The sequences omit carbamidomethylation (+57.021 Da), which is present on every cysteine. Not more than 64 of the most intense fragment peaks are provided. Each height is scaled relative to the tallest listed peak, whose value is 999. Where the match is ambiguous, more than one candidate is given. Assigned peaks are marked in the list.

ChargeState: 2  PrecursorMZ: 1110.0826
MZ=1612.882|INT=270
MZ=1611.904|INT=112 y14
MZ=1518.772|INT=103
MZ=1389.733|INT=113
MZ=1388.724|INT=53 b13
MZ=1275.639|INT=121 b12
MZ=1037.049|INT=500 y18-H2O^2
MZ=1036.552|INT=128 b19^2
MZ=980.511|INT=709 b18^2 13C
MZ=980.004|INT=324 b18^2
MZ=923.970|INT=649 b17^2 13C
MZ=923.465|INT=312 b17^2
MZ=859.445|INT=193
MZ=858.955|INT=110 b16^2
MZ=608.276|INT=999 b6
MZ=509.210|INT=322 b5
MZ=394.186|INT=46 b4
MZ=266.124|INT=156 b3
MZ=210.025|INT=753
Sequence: AGHQDVPKDDVIIEKAEIIE
Match confidence: 99%
Chemical formula: C97H159N25O34
Precursor error: +1.1 ppm
Matched intensity: 76%
Bonds covered: 10 of 19
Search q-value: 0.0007
Order not shown by the fragments: A1-H3, P7-I12, E14-A16

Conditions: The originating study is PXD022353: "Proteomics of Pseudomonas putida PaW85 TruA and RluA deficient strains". The biological material was derived from Pseudomonas putida KT2440. Conditions of this sample: strain: PaW85 (KT2440 isogenic); material: whole cells; genotype: truA deletion; medium: M9 glucose + casamino acids; time: mid-log phase. Digestion was done with trypsin. The mass spectrometer was LTQ Orbitrap XL.